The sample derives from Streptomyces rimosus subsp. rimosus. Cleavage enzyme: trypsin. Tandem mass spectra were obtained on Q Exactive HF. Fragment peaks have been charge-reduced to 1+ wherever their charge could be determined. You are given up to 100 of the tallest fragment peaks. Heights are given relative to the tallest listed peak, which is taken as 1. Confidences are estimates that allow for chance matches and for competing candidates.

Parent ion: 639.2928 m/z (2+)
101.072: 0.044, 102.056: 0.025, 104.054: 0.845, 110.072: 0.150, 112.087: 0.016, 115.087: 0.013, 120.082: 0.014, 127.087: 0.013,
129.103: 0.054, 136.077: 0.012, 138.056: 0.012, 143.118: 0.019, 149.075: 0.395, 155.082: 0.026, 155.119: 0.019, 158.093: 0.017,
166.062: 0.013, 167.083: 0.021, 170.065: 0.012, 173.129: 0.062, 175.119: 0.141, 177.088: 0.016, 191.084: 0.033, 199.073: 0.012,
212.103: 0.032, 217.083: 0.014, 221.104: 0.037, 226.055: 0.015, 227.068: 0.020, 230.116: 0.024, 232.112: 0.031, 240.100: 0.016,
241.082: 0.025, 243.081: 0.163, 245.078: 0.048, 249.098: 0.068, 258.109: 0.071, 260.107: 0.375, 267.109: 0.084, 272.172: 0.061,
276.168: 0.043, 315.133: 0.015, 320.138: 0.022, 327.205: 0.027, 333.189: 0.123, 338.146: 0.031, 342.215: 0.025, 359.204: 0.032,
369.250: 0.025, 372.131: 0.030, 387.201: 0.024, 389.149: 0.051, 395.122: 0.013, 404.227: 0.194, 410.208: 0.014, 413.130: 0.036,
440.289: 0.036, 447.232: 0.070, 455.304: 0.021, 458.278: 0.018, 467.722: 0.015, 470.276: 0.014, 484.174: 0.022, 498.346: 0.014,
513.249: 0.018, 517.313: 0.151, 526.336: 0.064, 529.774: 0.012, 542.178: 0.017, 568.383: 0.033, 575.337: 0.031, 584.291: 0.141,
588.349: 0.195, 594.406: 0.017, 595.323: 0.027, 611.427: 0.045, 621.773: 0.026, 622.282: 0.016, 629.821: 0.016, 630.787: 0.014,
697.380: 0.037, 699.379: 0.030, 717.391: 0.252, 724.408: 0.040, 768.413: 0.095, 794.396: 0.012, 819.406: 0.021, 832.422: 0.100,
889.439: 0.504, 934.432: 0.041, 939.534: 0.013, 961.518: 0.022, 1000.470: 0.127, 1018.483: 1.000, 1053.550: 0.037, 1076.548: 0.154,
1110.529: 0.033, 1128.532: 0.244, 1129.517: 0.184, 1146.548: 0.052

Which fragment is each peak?
  175.12 y1
  276.17 y2
  333.19 y3
  404.23 y4
  517.31 y5
  588.35 y6
  717.39 y7
  832.42 y8
  889.44 y9
  1018.48 y10
  1146.55 y11
  260.11 b2
  389.15 b3
  158.09 y1-NH3
  387.20 y4-NH3
  699.38 y7-H2O
  1000.47 y10-H2O
  1128.53 y11-H2O
  1129.52 y11-NH3
  243.08 b2-NH3
  232.11 a2
  630.79 precursor-NH3^2
  212.10 int AGT-H2O
  217.08 int DE-CO
  227.07 int DE-H2O
  230.12 int AGT
  240.10 int QE-H2O
  245.08 int DE
  258.11 int QE
  315.13 int QEG
  101.07 imm. Q
  102.06 imm. E
  104.05 imm. M
  112.09 imm. R-NH3

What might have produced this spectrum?
MQEGDEALAGTR (prob. 0.99)

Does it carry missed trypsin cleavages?
Missed sites: 0.